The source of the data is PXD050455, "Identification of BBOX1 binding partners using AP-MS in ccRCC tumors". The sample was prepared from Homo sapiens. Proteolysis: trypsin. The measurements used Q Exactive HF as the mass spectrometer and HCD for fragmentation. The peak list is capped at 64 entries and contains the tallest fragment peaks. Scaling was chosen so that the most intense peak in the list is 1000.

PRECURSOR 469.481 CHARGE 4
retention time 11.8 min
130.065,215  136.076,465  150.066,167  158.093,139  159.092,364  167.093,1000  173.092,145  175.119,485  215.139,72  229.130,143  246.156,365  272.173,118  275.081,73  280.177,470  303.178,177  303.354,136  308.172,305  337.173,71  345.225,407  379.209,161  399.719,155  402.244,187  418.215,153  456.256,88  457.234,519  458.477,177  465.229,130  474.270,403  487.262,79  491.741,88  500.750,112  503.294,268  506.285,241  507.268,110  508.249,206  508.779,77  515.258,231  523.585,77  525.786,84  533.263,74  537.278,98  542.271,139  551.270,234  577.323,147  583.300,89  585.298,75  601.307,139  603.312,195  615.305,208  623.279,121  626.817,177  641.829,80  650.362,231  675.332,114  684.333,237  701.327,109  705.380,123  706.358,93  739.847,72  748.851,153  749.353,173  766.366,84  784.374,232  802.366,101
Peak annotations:
| m/z | ion |
|---|---|
| 136.076 | imm(Y) |
| 158.093 | y1-NH3 |
| 167.093 | a1 |
| 175.119 | y1 |
| 229.130 | y2-NH3 |
| 246.156 | y2 |
| 280.177 | a2 |
| 308.172 | b2 |
| 345.225 | y3 |
| 379.209 | b3 |
| 418.215 | y10³⁺ |
| 456.256 | y4-H2O |
| 457.234 | y4-NH3 |
| 465.229 | precursor-NH3⁴⁺ |
| 474.270 | y4 |
| 487.262 | SDRK internal |
| 508.249 | b4 |
| 525.786 | y8²⁺ |
| 583.300 | y9²⁺ |
| 585.298 | y5-H2O |
| 603.312 | y5 |
| 623.279 | b5 |
| 626.817 | y10²⁺ |
| 675.332 | y11-H2O²⁺ |
| 684.333 | y11²⁺ |
| 701.327 | b11²⁺ |
| 739.847 | y12-H2O²⁺ |
| 748.851 | y12²⁺ |
| 749.353 | y6-NH3 |
| 766.366 | y6 |
| 784.374 | y13²⁺ |
Assignment: (cam)-HIAEDSDRKYEEVAR
Conf.: tentative, 45%
Not ruled out: H(cam)IAEDSDRKYEEVAR [doubtful, 25%]
Precursor neutral mass: 1873.895 Da